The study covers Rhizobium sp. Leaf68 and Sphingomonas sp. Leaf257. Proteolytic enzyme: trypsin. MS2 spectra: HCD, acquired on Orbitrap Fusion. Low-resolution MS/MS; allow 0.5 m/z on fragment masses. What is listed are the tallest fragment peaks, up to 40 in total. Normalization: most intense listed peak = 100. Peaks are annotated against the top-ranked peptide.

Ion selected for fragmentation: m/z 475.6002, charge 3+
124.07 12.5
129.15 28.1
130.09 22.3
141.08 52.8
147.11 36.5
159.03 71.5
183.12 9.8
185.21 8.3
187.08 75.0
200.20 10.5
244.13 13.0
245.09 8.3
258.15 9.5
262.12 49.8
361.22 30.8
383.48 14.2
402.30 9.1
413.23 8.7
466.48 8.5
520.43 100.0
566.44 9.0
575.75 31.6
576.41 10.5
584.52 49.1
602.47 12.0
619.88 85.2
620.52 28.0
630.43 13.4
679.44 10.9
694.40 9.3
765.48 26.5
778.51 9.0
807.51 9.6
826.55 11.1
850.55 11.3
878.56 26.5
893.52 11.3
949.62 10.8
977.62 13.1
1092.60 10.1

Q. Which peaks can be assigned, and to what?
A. 129.15 -> y1-H2O, 147.11 -> y1, 159.03 -> a2, 187.08 -> b2, 244.13 -> y2-H2O, 258.15 -> b3, 262.12 -> y2, 361.22 -> y3, 520.43 -> y10(2+), 584.52 -> y11(2+), 619.88 -> y12(2+), 630.43 -> y6, 826.55 -> y8

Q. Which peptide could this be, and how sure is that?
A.
* GEAQGRPVGVIVDK (prob. 0.99)

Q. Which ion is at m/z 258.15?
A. The annotation at m/z 258.15 is b3, which stands for the first 3 residues (GEA), charge 1+.